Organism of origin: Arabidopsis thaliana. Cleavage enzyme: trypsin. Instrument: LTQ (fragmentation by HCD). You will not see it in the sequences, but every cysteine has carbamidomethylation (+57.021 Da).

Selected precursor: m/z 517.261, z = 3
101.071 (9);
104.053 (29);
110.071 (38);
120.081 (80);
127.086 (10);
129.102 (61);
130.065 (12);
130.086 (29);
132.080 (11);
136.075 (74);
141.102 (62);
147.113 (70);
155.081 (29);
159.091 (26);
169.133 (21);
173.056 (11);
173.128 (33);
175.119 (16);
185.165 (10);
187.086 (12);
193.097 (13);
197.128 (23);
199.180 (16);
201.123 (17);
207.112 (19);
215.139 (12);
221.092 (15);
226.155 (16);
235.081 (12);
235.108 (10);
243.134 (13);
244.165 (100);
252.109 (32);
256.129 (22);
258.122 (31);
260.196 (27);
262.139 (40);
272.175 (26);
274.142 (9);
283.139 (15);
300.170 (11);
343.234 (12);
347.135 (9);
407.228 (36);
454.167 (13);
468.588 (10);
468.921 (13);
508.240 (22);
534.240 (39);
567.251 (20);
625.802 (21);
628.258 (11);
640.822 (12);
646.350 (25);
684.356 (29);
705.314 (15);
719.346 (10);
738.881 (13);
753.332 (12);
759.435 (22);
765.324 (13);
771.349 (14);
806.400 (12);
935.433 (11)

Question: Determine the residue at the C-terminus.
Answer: K (lysine).

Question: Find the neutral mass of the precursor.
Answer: 1548.761 Da, from (m/z − 1.00728) × 3.

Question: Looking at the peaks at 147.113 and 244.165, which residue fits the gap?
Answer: That is a gap of 97.052, so it matches proline (P) (residue mass 97.053).

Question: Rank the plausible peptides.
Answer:
1. LWSNDHLPEDVPK, firm

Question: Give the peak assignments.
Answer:
  110.071 imm H
  129.102 y1-H2O
  130.086 y1-NH3
  147.113 y1
  159.091 imm W
  226.155 y2-H2O
  244.165 y2
  272.175 a2
  300.170 b2
  343.234 y3
  454.167 int. SNDH
  625.802 y11²⁺
  684.356 y6
  753.332 b6